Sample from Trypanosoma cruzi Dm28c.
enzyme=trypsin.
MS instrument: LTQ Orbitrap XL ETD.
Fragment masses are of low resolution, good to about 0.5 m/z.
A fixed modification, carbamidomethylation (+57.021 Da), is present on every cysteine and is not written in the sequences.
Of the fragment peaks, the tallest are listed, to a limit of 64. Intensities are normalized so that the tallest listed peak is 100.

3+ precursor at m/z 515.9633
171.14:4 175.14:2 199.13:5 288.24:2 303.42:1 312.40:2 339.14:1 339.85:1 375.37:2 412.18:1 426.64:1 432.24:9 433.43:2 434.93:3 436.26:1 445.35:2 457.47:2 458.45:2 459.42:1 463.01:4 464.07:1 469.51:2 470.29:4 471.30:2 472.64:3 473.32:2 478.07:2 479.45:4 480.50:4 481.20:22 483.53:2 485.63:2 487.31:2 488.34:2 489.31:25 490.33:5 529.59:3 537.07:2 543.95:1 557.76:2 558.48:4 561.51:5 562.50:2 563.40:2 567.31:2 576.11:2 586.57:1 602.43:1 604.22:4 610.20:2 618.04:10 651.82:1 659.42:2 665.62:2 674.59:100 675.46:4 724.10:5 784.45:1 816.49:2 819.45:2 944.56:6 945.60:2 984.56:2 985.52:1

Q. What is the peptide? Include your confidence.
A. VVILHPDLGIGGAER, 99%

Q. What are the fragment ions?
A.
ion	m/z
a2	171.14
b2	199.13
y4	432.24
y4 isotope	433.43
y5	489.31
y5 isotope	490.33
b10++	529.59
b11++	557.76
y11++	561.51
y12++	618.04
y13++	674.59
y14++	724.10
b9	944.56
b9 isotope	945.60
y10	984.56
y10 isotope	985.52

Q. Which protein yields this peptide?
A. Alpha-1,3/1,6-mannosyltransferase ALG2 (TCDM_04702, V5BPX6), residues 62 to 76.

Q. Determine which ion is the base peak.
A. Peak at m/z 674.59, assigned y13++: the last 13 residues (ILHPDLGIGGAER), charge 2+.

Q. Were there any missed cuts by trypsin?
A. Zero missed sites.